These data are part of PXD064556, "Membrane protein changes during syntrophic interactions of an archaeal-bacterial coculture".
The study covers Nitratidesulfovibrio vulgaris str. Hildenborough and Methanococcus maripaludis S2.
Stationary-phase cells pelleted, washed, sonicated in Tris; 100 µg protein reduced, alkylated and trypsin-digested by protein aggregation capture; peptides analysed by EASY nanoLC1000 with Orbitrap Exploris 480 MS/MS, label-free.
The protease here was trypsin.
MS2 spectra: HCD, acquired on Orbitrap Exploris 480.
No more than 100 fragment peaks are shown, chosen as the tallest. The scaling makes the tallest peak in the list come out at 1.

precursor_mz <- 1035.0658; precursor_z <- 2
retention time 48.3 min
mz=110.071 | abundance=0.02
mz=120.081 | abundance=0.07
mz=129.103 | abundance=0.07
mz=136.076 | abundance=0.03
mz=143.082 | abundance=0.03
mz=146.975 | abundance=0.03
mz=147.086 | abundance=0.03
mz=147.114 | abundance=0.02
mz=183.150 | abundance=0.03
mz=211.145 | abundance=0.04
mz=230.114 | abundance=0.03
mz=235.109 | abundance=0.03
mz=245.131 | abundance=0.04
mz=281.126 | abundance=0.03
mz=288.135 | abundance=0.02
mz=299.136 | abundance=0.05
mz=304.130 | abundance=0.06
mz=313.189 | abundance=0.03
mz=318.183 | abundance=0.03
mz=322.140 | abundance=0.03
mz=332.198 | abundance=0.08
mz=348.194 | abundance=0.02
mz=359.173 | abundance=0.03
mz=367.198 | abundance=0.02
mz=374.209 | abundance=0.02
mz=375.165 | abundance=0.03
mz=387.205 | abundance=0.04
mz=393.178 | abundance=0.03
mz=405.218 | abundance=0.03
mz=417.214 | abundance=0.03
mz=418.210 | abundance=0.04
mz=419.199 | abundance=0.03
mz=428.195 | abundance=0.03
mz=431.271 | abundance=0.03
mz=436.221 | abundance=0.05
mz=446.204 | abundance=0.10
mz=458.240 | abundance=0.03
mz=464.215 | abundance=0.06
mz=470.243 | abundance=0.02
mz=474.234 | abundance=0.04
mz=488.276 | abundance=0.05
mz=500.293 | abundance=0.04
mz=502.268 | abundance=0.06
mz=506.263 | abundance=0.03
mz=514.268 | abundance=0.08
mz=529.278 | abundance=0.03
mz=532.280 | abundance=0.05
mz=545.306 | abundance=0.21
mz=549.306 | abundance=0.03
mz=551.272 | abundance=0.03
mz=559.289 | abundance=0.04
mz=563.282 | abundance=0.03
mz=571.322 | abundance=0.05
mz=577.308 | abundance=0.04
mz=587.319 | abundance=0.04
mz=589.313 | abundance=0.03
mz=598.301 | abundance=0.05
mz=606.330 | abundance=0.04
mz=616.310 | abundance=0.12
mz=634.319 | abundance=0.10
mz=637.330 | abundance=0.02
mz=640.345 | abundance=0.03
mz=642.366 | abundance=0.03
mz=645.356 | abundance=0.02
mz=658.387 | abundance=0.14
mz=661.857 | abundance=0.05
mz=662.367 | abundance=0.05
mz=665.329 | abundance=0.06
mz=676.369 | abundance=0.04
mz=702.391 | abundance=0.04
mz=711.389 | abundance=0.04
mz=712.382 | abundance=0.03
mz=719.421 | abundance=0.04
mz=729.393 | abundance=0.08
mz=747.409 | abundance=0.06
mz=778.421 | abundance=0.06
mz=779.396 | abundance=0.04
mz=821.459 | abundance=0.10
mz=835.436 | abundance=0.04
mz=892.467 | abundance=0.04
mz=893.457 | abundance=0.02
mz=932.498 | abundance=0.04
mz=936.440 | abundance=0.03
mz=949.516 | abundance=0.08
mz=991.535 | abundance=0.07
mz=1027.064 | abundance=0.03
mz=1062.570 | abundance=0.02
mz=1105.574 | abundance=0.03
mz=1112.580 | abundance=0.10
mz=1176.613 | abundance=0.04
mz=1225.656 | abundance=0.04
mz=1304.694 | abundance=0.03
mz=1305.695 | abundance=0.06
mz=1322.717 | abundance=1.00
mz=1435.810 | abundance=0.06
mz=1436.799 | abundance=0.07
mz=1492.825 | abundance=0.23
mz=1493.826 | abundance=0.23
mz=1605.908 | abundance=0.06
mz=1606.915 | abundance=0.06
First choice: AASSFLGLPLYQYLGGVNAK (confident)
Calculated monoisotopic mass: 2068.0993 Da | Mass error: +8.6 ppm | Cleavages seen: 15 of 19 | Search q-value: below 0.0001 | Protein match: Enolase (eno, Q72F92) | Residues: 121-140 | Neutral mass: 2068.117 Da | Order not fixed by the main ion series: S4-F5, G16-V17, N18-A19
Explained peaks: y12 1322.717 | y14 isotope 1493.826 | y14 1492.825 | y6 545.306 | y7 658.387 | b7-18 616.310 | y8 821.459 | b7 634.319 | y10 1112.580 | b5-18 446.204 | y9 949.516 | b8-18 729.393 | y3 332.198 | y1-18 129.103 | immonium F 120.081 | y15 isotope 1606.915 | PLYQ internal 502.268 | PLYQY internal 665.329 | b8 747.409 | y12-17 1305.695 | y13 1435.810 | PLYQYL internal 778.421 | SSF-18 internal 304.130 | y15 1605.908 | b5 464.215 | y5 488.276 | a5 436.221 | b4-18 299.136 | y12^2+ 661.857 | y9-17 932.498 | b6-18 559.289 | LP internal 211.145 | a7 606.330 | b6 577.308 | y11 1225.656 | LYQ internal 405.218 | FLGL internal 431.271 | a6 549.306 | b3 230.114 | FLG internal 318.183 | LP-28 internal 183.150 | immonium Y 136.076 | SF internal 235.109 | SSF internal 322.140 | ASSF internal 393.178 | b2 143.082 | SFL internal 348.194 | y1 147.114 | PLY internal 374.209